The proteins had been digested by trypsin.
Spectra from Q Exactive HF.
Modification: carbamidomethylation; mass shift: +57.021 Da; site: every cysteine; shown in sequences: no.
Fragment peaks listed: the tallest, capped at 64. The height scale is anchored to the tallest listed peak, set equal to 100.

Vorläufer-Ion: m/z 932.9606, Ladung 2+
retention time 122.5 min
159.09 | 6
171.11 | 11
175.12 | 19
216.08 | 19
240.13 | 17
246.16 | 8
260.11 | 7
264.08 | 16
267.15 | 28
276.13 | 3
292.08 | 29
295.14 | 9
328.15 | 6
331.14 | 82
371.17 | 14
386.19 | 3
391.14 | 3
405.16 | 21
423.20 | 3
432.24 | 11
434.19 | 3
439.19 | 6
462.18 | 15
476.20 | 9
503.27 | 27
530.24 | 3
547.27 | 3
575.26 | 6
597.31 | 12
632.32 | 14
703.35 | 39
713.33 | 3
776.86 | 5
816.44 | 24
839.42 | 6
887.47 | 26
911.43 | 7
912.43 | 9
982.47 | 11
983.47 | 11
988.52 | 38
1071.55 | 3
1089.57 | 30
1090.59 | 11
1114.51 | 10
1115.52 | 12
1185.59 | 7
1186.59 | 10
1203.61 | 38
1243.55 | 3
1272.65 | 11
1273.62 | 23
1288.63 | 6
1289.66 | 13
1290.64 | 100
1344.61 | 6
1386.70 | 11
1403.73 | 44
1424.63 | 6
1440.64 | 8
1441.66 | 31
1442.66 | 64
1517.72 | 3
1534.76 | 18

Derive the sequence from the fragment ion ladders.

From precursor m/z 932.9606 and charge 2+, the neutral mass comes to 1863.907 Da.

The y ions, taken from the C-terminus, build up from water plus a proton (19.018):
y1 175.12: +156.10 = R
y2 246.16: +71.04 = A
y3 432.24: +186.08 = W
y4 503.27: +71.03 = A
y5 632.32: +129.05 = E
y6 703.35: +71.03 = A
y7 816.44: +113.09 = L/I
y8 887.47: +71.03 = A
y9 988.52: +101.05 = T
y10 1089.57: +101.05 = T
y11 1203.61: +114.04 = N
y12 1290.64: +87.03 = S
y13 1403.73: +113.09 = L/I
y14 1534.76: +131.03 = M
The whole peptide (MH+) lies 330.15 above the last y ion, matching a gap (residues unknown)

b ladder, read from the N-terminal end, beginning with a proton (1.007):
b2 171.11: +170.10 = maybe A + V, or G + L/I; order not shown
b3 331.14: +160.03 = C(+57.02)
b4 462.18: +131.04 = M
b5 575.26: +113.08 = L/I

Reading, N- to C-terminus: <170.10>CMLSNTTALAEAWAR (unresolved stretches are given as masses). I and L are not distinguished.

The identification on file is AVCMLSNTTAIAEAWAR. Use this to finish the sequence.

- AV: calculated 170.106, observed 170.10
The whole peptide comes to 1863.897 Da, against 1863.907 measured.

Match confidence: confident, 99%
Peak labels: 175.12: y1 | 246.16: y2 | 432.24: y3 | 503.27: y4 | 632.32: y5 | 703.35: y6 | 816.44: y7 | 887.47: y8 | 988.52: y9 | 1089.57: y10 | 1203.61: y11 | 1290.64: y12 | 1403.73: y13 | 1534.76: y14 | 171.11: b2 | 331.14: b3 | 462.18: b4 | 575.26: b5 | 1071.55: y10-H2O | 1185.59: y11-H2O | 1186.59: y11-NH3 | 1273.62: y12-NH3 | 1386.70: y13-NH3 | 434.19: a4 | 547.27: a5 | 260.11: int(VC) | 264.08: int(CM-CO) | 292.08: int(CM) | 391.14: int(VCM) | 405.16: int(CML) | 159.09: W immonium